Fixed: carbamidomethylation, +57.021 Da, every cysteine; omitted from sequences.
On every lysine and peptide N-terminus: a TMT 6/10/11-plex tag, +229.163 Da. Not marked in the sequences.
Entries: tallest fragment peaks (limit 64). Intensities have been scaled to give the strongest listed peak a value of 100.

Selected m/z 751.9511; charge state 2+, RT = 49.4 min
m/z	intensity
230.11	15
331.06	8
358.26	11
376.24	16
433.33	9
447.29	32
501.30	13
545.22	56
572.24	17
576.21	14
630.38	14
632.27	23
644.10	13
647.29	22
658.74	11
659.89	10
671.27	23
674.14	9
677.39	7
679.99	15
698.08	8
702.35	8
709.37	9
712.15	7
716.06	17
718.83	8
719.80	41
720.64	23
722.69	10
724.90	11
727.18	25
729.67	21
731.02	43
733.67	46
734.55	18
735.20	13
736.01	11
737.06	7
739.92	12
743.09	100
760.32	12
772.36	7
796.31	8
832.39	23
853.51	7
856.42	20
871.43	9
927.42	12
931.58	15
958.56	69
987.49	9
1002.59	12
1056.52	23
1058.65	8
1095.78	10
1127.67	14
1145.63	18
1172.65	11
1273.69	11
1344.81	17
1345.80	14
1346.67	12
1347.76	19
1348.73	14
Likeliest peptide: QSANLLAEAK
Match confidence: 99%
Lower-ranked matches: none in contention
PTMs: only the fixed ones; Elemental formula: C60[13C]8H117N15[15N]2O20; Error: +0.4 ppm; Protein: Immunoglobulin G-binding protein A (spa, P38507); Precursor neutral mass: 1501.888 Da; Specificity: one end was not made by the enzyme
Fragment assignments:
230.11	15	none
331.06	8	none
358.26	11	b1
376.24	16	y1
433.33	9	none
447.29	32	y2
501.30	13	none
545.22	56	none
572.24	17	none
576.21	14	y3
630.38	14	b4
632.27	23	none
644.10	13	none
647.29	22	y4
658.74	11	none
659.89	10	none
671.27	23	none
674.14	9	none
677.39	7	none
679.99	15	none
698.08	8	none
702.35	8	none
709.37	9	none
712.15	7	none
716.06	17	none
718.83	8	none
719.80	41	none
720.64	23	none
722.69	10	none
724.90	11	none
727.18	25	none
729.67	21	none
731.02	43	none
733.67	46	none
734.55	18	none
735.20	13	none
736.01	11	none
737.06	7	none
739.92	12	none
743.09	100	precursor-H2O++
760.32	12	y5
772.36	7	none
796.31	8	none
832.39	23	none
853.51	7	none
856.42	20	b6
871.43	9	none
927.42	12	b7
931.58	15	none
958.56	69	none
987.49	9	y7
1002.59	12	none
1056.52	23	b8
1058.65	8	y8
1095.78	10	none
1127.67	14	b9 or y9-H2O
1145.63	18	y9
1172.65	11	none
1273.69	11	none
1344.81	17	none
1345.80	14	none
1346.67	12	none
1347.76	19	none
1348.73	14	none

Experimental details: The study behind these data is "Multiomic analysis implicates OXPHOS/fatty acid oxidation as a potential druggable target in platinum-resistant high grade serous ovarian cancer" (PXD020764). Sample from Homo sapiens. The sample: material: cells; health: high grade serous ovarian cancer; extract: acetyl-lysine peptide enrichment (acetylome); multiplexed conditions: cell line pairs (platinum-sensitive and resistant), carboplatin 8 h, 24 h or vehicle, plus bridge channel. Protease for the digest: trypsin. Precursors were fragmented using CID; instrument: Orbitrap Fusion. Low-resolution MS/MS; allow 0.5 m/z on fragment masses.